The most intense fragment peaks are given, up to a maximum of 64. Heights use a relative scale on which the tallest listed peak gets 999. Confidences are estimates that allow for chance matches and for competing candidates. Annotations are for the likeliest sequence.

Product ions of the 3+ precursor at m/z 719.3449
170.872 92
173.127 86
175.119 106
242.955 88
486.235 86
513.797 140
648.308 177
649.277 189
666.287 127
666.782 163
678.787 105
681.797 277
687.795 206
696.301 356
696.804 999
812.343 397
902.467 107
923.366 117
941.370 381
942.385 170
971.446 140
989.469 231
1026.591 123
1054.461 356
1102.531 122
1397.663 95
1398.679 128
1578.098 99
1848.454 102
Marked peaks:
175.119 y1
649.277 y5
812.343 y6
941.370 y7
1054.461 y8
989.469 b10
1102.531 b11
923.366 y7-18
971.446 b10-18
486.235 b10-18^2
What it could be:
1. KPAGFSEGQSIIEYTN[+0.9840]EER: 0.85
2. something unlisted: 0.15
Modified residues: deamidation on N16; Elemental formula: C93H142N24O35; Calculated monoisotopic mass: 2155.0069 Da; Precursor error: +2.7 ppm; Cleavages seen: 6 of 18; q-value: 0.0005; Protein match: YhbB (BATR1942_02055, A0ABM5LU77); Location: 131-149; Neutral mass: 2155.013 Da; Order taken from the database: K1-S10, T15-E18

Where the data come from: Origin (species): Bacillus atrophaeus ATCC 9372. Recorded for this sample: strain: ATCC 9372; material: spores; extract: SDS-PAGE single band, trypsin digest. Enzyme: trypsin. These spectra were measured on Q Exactive HF.